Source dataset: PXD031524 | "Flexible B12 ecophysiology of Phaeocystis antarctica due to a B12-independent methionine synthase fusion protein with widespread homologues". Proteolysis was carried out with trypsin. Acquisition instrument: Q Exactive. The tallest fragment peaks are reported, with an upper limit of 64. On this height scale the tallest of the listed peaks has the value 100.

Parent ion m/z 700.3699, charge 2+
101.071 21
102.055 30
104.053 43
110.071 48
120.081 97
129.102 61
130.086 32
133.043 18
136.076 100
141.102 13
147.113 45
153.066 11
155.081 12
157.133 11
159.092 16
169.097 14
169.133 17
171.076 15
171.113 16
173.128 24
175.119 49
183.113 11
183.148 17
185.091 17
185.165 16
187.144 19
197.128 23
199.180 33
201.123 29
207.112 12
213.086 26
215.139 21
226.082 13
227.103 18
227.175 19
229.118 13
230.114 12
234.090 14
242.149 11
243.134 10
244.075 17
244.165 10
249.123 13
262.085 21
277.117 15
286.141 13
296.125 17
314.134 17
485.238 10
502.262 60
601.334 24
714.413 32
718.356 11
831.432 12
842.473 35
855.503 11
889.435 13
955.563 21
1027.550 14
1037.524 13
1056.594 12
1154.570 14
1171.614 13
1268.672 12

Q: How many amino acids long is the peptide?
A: Peptide length = 12 residues.

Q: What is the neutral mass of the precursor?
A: In daltons, 1398.725, from (m/z − 1.00728) × 2.

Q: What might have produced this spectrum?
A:
* MPDTLQLVPTER, probability 99%

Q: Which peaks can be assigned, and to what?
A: 502.26 = y(4), 175.12 = y(1), 104.05 = Imm-M, 842.47 = y(7), 714.41 = y(6), 102.06 = Imm-E, 601.33 = y(5), 101.07 = Imm-Q, 955.56 = y(8), 314.13 = int PDT, 296.13 = int PDT-H2O, 1171.61 = y(10), 1268.67 = y(11), 1056.59 = y(9), 485.24 = y(4)-NH3

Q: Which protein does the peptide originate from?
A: RNA helicase (PANT1444_LOCUS2883, A0A7S0E2E3), residues 362 to 373.